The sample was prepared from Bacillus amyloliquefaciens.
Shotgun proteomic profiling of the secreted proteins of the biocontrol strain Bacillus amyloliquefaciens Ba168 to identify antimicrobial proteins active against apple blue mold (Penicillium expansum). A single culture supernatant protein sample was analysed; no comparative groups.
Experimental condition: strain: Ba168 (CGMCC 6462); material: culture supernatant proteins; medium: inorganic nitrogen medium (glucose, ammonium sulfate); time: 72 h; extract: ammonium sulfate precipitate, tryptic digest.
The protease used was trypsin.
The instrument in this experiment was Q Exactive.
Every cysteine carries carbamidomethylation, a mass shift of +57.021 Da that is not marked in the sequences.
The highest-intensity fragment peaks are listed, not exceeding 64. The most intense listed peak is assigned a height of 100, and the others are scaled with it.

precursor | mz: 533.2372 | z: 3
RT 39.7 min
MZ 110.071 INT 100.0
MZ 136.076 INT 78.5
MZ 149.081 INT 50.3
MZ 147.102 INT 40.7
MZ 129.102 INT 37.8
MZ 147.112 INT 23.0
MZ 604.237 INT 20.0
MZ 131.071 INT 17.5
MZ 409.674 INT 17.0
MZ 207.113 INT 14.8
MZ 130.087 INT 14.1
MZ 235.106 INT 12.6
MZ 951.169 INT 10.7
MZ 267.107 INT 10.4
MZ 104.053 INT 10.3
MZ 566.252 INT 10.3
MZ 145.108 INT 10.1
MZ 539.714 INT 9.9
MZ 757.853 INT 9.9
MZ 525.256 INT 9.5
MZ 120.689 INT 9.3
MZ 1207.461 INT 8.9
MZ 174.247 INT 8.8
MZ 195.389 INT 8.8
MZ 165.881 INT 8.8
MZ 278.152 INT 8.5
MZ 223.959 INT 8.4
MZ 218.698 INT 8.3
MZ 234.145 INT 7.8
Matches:
1. HEIEGHDMEEIMK (prob. 0.99)
Mods: none | Chemical formula: C66H104N18O24S2 | Calculated mass: 1596.6912 Da | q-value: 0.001 | Protein match: BrxA/BrxB family bacilliredoxin (PV946_00865, A0AAP3YBQ4) | Taxon: Bacillus amyloliquefaciens
Peak labels: 147.112 -> y1, 278.152 -> y2, 267.107 -> b2, 566.252 -> b5, 409.674 -> b7++, 539.714 -> b9++, 1207.461 -> b10, 604.237 -> b10++, 129.102 -> y1-H2O, 130.087 -> y1-NH3, 104.053 -> imm(M), 110.071 -> imm(H)